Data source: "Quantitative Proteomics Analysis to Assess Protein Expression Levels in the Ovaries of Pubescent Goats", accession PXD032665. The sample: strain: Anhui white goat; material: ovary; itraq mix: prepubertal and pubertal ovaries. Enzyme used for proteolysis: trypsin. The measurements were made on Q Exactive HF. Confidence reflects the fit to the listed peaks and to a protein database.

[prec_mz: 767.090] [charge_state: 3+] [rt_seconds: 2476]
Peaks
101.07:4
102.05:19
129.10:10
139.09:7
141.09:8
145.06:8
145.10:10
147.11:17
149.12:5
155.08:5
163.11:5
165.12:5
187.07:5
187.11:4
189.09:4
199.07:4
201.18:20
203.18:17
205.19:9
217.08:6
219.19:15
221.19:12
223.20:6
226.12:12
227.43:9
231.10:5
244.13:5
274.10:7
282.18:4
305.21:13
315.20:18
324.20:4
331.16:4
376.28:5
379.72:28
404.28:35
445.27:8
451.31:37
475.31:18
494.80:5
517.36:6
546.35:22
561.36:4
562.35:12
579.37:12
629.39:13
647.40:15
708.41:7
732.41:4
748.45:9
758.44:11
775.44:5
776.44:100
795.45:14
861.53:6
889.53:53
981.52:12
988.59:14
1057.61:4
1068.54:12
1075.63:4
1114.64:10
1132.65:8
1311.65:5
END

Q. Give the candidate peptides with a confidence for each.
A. [iTRAQ8plex]-VAATEIVSGVSGESEQK[iTRAQ8plex]
ID confidence: very strong

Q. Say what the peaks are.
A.
- 451.31: y1 +K[iTRAQ8plex]
- 579.37: y2 +Q
- 708.41: y3 +E
- 795.45: y4 +S
- 981.52: y6 +GE
- 1068.54: y7 +S
- 1311.65: y10 +SGV
- 404.28: b1 +[iTRAQ8plex]-V
- 475.31: b2 +A
- 546.35: b3 +A
- 647.40: b4 +T
- 776.44: b5 +E
- 889.53: b6 +I
- 988.59: b7 +V
- 1075.63: b8 +S
- 1132.65: b9 +G
- 561.36: y2-H2O
- 562.35: y2-NH3
- 629.39: b4-H2O
- 758.44: b5-H2O
- 1057.61: b8-H2O
- 1114.64: b9-H2O
- 376.28: a1
- 748.45: a5
- 861.53: a6
- 145.06: int(SG)
- 187.11: int(VS)
- 189.09: int(ES-CO)
- 217.08: int(ES)
- 226.12: int(AAT-H2O)
- 231.10: int(TE)
- 244.13: int(AAT)
- 331.16: int(SGVS)
- 101.07: immonium Q
- 102.05: immonium E

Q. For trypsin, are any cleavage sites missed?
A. It has none.

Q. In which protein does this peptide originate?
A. AAA+ ATPase domain-containing protein (A0A8C2S7B1), residues 328 to 344; it is shared, with other genes numbering 2.

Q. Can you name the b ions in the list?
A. b1, b2, b3, b4, b5, b6, b7, b8 and b9.